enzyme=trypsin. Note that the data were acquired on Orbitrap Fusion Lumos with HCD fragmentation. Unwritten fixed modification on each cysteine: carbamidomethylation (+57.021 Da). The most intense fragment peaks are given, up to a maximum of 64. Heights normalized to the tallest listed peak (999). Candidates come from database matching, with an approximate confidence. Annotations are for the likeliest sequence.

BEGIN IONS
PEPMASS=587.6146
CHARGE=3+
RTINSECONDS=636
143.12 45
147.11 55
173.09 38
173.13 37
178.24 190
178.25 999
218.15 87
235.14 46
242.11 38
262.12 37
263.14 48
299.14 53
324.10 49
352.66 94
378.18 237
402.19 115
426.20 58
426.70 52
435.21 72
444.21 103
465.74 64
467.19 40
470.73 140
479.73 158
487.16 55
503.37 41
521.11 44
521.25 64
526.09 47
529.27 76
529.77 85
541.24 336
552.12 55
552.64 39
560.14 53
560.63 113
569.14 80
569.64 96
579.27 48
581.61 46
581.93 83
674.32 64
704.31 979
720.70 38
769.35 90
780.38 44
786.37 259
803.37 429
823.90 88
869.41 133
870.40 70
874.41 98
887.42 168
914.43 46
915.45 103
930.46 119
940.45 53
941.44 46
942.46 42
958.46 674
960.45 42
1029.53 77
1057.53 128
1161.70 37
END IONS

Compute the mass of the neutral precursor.
Computed: 1759.822 Da. Method: (m/z − 1.00728) × 3.

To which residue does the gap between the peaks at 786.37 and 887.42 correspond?
The separation is 101.05, consistent with threonine (T) at residue mass 101.05.

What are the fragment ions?
147.11 -> y1 +K | 218.15 -> y2 +A | 378.18 -> y3 +C | 541.24 -> y4 +Y | 704.31 -> y5 +Y | 352.66 -> y5^2+ | 803.37 -> y6 +V | 402.19 -> y6^2+ | 874.41 -> y7 +A | 780.38 -> y13^2+ | 823.90 -> y14^2+ +S | 786.37 -> b7 | 887.42 -> b8 +T | 444.21 -> b8^2+ | 958.46 -> b9 +A | 479.73 -> b9^2+ | 1057.53 -> b10 +V | 529.27 -> b10^2+ | 263.14 -> b5-NH3^2+ | 769.35 -> b7-NH3 | 869.41 -> b8-H2O | 870.40 -> b8-NH3 | 435.21 -> b8-H2O^2+ | 940.45 -> b9-H2O | 941.44 -> b9-NH3 | 470.73 -> b9-H2O^2+ | 930.46 -> a9 | 1029.53 -> a10 | 581.61 -> precursor-H2O^3+ | 581.93 -> precursor-NH3^3+ | 173.09 -> TA internal | 324.10 -> YC internal | 426.20 -> VYY internal | 487.16 -> YYC internal | 529.77 -> b10^2+ isotope

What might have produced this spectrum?
NSLRAEDTAVYYCAK (prob. 99%)